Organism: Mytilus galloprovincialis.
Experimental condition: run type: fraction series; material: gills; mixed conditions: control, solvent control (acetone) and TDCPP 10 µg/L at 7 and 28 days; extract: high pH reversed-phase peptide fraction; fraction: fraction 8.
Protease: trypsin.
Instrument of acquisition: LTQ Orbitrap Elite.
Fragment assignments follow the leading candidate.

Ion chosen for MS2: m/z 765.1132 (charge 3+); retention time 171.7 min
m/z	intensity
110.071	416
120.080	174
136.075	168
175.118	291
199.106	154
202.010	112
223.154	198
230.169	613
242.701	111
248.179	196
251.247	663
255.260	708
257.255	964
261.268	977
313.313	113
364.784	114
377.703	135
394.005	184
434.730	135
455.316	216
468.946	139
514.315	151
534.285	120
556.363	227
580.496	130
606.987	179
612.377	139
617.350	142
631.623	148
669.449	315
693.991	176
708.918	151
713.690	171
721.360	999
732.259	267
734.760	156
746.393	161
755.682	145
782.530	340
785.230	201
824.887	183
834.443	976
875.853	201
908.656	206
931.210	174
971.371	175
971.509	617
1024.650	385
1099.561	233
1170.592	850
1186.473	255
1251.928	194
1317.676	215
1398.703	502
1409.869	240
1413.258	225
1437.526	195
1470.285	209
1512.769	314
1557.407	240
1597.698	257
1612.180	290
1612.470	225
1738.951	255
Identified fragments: y6 721.360, y7 834.443, y10 1170.592, y8 971.509, tag ion 230.169, y12 1398.703, immonium H 110.071, b7 1024.650, b5 782.530, b4 669.449, y1 175.118, y9 1099.561, b3 556.363, immonium F 120.080, b2 199.106
Peptide: TPK[TMT6plex]LILEVAQHLGENFVR
Match probability: 0.99
Chemical formula: C102[13C]4H174N27[15N]O28
Bonds covered: 12 of 17
From protein: ATP synthase subunit beta (MGAL_10B034457, A0A8B6H7T7)
Neutral mass: 2292.318 Da
Stretches of unproven order: T1-P2, G13-V17